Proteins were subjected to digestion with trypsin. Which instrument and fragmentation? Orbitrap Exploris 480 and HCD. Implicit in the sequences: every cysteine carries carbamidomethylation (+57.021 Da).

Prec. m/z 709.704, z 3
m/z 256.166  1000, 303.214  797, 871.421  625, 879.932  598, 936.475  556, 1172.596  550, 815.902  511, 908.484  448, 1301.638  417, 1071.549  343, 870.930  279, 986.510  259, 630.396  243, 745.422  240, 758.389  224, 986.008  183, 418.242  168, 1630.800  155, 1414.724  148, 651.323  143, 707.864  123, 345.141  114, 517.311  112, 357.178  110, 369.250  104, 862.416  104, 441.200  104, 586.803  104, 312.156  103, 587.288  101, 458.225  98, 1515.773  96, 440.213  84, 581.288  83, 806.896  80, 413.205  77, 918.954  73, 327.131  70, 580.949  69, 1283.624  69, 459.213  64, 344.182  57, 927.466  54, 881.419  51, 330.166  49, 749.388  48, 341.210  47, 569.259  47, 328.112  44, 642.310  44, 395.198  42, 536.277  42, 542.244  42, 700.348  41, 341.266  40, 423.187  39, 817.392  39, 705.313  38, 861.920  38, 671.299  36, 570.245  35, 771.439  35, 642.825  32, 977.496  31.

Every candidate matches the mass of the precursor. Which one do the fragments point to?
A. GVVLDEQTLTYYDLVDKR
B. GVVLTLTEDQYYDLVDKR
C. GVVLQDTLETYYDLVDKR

Best fit: C
Series b and y, matched ions: 15 for A, 13 for B and 23 for C.

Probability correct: 99%
Annotation: 303.214 is y2; 418.242 is y3; 517.311 is y4; 630.396 is y5; 745.422 is y6; 908.484 is y7; 1071.549 is y8; 536.277 is y8^2; 1172.596 is y9; 586.803 is y9^2; 1301.638 is y10; 651.323 is y10^2; 1414.724 is y11; 707.864 is y11^2; 1515.773 is y12; 758.389 is y12^2; 1630.800 is y13; 815.902 is y13^2; 879.932 is y14^2; 936.475 is y15^2; 986.008 is y16^2; 256.166 is b3; 369.250 is b4; 1283.624 is y10-18; 749.388 is y12-18^2; 806.896 is y13-18^2; 870.930 is y14-18^2; 871.421 is y14-17^2; 927.466 is y15-18^2; 977.496 is y16-17^2; 312.156 is DTL-18 internal; 327.131 is QDT-18 internal; 330.166 is DTL internal; 344.182 is TLE internal; 345.141 is QDT internal; 357.178 is LQD internal; 458.225 is LQDT internal; 986.510 is y16^2+i